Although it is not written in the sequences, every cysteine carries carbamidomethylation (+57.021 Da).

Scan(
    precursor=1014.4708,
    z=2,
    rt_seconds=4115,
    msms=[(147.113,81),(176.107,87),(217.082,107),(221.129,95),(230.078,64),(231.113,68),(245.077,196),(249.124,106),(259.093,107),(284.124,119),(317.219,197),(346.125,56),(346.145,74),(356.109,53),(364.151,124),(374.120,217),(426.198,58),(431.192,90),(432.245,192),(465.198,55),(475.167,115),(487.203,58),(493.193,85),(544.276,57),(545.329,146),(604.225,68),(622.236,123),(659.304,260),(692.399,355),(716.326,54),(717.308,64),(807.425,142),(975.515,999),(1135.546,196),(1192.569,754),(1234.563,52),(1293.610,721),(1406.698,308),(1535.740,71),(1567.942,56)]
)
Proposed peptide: FTDEELTGCPADFIDGLK
Confidence: 99%
Modifications: only the fixed ones
Chemical formula: C89H134N20O32S
Theoretical neutral mass: 2026.9194 Da
Precursor mass error: +3.8 ppm
Matched intensity: 93%
Bonds covered: 14 of 17
Measured neutral mass: 2026.927 Da
Order not fixed by the main ion series: F1-T2, P10-A11, G16-L17
What each peak is: 147.11 = y1, 317.22 = y3, 432.25 = y4, 545.33 = y5, 692.40 = y6, 807.43 = y7, 975.52 = y9, 1135.55 = y10, 1192.57 = y11, 1293.61 = y12, 1406.70 = y13, 1535.74 = y14, 249.12 = b2, 364.15 = b3, 493.19 = b4, 622.24 = b5, 231.11 = b2-18, 604.23 = b5-18, 717.31 = b6-18, 221.13 = a2, 465.20 = a4, 217.08 = int. TD, 245.08 = int. DE, 259.09 = int. EE, 284.12 = int. PAD, 346.13 = int. TDE, 356.11 = int. DEE-18, 374.12 = int. DEE, 431.19 = int. PADF, 475.17 = int. TDEE, 487.20 = int. DEEL, 544.28 = int. PADFI, 659.30 = int. PADFID

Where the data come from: Organism(s): Schistosoma mansoni. The peptides result from digestion with trypsin.